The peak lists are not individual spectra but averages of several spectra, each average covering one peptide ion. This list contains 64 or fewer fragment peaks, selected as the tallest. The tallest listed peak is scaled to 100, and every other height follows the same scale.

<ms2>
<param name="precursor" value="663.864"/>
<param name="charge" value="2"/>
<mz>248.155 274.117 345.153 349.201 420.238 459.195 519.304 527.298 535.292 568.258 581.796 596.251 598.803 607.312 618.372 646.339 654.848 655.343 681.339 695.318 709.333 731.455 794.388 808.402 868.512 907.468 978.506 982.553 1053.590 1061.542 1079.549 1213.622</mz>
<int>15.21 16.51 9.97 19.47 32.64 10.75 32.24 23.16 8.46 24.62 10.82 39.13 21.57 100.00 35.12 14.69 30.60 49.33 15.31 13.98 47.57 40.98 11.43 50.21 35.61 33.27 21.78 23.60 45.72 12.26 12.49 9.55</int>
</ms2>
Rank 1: IC(cam)ANHLVVATTK
Probability: 0.99
Modified residues: carbamidomethylation on C2 | Molecular formula: C57H99N17O17S | Calculated mass: 1325.7126 Da | Share of listed intensity explained: 94% | Bonds covered: 10 of 11
Peak annotations: y2 248.155 | y3 349.201 | y4 420.238 | y5 519.304 | y6 618.372 | y7 731.455 | y8 868.512 | y9 982.553 | y10 1053.590 | y10^2 527.298 | y11 1213.622 | y11^2 607.312 | b2 274.117 | b3 345.153 | b4 459.195 | b5 596.251 | b6 709.333 | b7 808.402 | b8 907.468 | b9 978.506 | b10 1079.549 | y11-NH3^2 598.803 | b10-H2O 1061.542 | b11-H2O^2 581.796 | a5 568.258 | a6 681.339 | precursor-H2O^2 654.848 | precursor-NH3^2 655.343

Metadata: The specimen is from Zea mays. Fragmentation type: CID.